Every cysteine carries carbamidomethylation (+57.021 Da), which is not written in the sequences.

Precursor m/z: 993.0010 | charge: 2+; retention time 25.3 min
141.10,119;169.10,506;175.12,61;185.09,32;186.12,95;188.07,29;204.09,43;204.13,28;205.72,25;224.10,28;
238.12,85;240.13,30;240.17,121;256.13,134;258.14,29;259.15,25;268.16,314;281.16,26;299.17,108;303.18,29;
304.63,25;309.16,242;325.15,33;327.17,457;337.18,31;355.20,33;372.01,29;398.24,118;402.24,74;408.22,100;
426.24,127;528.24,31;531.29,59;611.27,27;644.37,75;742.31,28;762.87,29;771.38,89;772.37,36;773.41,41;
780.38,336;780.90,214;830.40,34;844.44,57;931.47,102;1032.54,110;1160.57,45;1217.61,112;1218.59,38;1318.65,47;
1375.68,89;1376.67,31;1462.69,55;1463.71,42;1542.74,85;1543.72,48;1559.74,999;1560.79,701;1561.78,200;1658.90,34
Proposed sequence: SAPAVPSGTGQTSAELEVQR (very strong)
Precursor mass error: +0.7 ppm
Bonds covered: 17 of 19
Taxon: Homo sapiens
Observed mass: 1983.987 Da
Specificity: one end was not made by the enzyme
Interpreted peaks: {"y1 +R": 175.12, "y2 +Q": 303.18, "y3 +V": 402.24, "y4 +E": 531.29, "y5 +L": 644.37, "y6 +E": 773.41, "y7 +A": 844.44, "y8 +S": 931.47, "y9 +T": 1032.54, "y10 +Q": 1160.57, "y11 +G": 1217.61, "y12 +T": 1318.65, "y13 +G": 1375.68, "y14 +S": 1462.69, "y15 +P": 1559.74, "y15^2": 780.38, "b3 +SAP": 256.13, "b4 +A": 327.17, "b5 +V": 426.24, "y15-NH3": 1542.74, "y15-H2O^2": 771.38, "b3-H2O": 238.12, "b4-H2O": 309.16, "b5-H2O": 408.22, "a4": 299.17, "a5": 398.24, "int AP-CO": 141.10, "int AP": 169.10, "int APA": 240.13, "int PAV": 268.16, "int PSGTGQ": 528.24}

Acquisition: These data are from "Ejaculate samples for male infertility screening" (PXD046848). The sample material stems from Homo sapiens. Conditions of this sample: material: seminal plasma; clinical group: healthy normozoospermic fertile. Peptides were produced with trypsin as the protease. The instrument was Q Exactive HF.